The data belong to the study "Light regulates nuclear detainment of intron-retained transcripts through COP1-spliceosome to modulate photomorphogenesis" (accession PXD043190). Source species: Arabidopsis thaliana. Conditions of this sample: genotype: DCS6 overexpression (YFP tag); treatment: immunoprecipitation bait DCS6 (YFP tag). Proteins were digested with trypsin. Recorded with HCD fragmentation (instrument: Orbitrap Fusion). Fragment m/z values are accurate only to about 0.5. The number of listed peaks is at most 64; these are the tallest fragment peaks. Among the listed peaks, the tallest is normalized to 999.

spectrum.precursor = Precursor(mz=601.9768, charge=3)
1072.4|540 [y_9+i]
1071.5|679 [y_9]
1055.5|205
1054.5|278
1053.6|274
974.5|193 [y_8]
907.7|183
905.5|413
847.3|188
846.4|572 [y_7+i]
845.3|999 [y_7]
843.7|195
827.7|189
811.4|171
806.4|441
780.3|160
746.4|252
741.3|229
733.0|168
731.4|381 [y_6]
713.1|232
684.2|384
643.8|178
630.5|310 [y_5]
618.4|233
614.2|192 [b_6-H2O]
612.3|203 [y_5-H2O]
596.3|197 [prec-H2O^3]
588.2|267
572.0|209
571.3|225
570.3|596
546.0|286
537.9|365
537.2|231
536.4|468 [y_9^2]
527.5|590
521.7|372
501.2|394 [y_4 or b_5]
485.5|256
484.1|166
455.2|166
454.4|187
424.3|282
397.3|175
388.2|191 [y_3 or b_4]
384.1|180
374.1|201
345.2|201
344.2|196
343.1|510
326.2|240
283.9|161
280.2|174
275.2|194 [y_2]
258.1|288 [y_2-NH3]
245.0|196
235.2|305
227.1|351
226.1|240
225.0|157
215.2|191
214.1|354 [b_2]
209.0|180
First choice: VNSSIMTPENTELIQK
Certainty: 99%
PTMs: none; Theoretical neutral mass: 1802.9084 Da; Error: +0.1 ppm; Share of listed intensity explained: 33%; Bond coverage: 7 of 15; Precursor neutral mass: 1802.909 Da; Order not shown by the fragments: V1-N2, S3-T7, E12-I14, Q15-K16